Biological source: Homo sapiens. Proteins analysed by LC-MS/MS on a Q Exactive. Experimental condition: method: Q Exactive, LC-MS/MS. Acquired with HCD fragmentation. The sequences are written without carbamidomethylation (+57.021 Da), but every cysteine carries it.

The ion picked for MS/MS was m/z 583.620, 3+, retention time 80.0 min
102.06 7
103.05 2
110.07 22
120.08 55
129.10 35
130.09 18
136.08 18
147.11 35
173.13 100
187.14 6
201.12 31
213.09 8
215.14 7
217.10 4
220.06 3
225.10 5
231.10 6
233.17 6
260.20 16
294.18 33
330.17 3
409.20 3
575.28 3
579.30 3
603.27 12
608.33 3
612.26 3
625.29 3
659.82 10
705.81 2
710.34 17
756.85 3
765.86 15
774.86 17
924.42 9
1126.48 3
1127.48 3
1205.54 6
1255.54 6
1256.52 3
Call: SLETLGSHSEEGLDFK, 0.99
PTMs: none | Backbone bonds with an ion: 9 of 15 | Protein: Calmin (CLMN, Q96JQ2) | Location: 696-711 | Protein's organism: Homo sapiens
Fragment ions: immonium E = 102.06, immonium H = 110.07, immonium F = 120.08, y1-H2O = 129.10, y1-NH3 = 130.09, y1 = 147.11, a2 = 173.13, internal TL-CO = 187.14, b2 = 201.12, internal ET-H2O = 213.09, internal TL = 215.14, internal SH = 225.10, internal ET = 231.10, y2 = 294.18, b3 = 330.17, y3 = 409.20, y5 = 579.30, y11++ = 603.27, y12++ = 659.82, y13++ = 710.34, y14-H2O++ = 765.86, y14++ = 774.86, y8 = 924.42, y11 = 1205.54